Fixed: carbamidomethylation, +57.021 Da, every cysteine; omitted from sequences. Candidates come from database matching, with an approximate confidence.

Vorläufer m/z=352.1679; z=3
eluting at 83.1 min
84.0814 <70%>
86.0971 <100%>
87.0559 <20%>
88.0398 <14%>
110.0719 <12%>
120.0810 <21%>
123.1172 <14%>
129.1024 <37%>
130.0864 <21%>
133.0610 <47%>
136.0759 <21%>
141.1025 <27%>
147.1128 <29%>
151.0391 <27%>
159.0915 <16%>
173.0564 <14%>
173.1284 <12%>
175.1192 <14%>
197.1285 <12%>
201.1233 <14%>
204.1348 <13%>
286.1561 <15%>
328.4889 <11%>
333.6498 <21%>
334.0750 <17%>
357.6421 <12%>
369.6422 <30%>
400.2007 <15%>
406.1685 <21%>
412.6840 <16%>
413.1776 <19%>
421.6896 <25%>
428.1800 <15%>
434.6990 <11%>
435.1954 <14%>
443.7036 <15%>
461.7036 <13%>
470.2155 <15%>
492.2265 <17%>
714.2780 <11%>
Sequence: APPTFADLGK, carrying a calcium ion in place of two protons (+37.947 Da) at an undetermined site - low, 40%; or something unlisted - low, 60%
Labelled peaks: imm. K-NH3 at 84.0814, imm. L/I at 86.0971, imm. F at 120.0810, y1-H2O at 129.1024, y1-NH3 at 130.0864, a2 at 141.1025, y1 at 147.1128, y2 at 204.1348, y9(3+) at 328.4889, y8-H2O(2+) at 434.6990, y8-NH3(2+) at 435.1954, y8(2+) at 443.7036, y9(2+) at 492.2265

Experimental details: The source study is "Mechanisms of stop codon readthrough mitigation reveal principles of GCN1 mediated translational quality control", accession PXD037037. Species listed for the study: Caenorhabditis elegans and Homo sapiens. Peptides were generated by digestion with trypsin. Mass spectrometer Q Exactive HF, fragmentation HCD.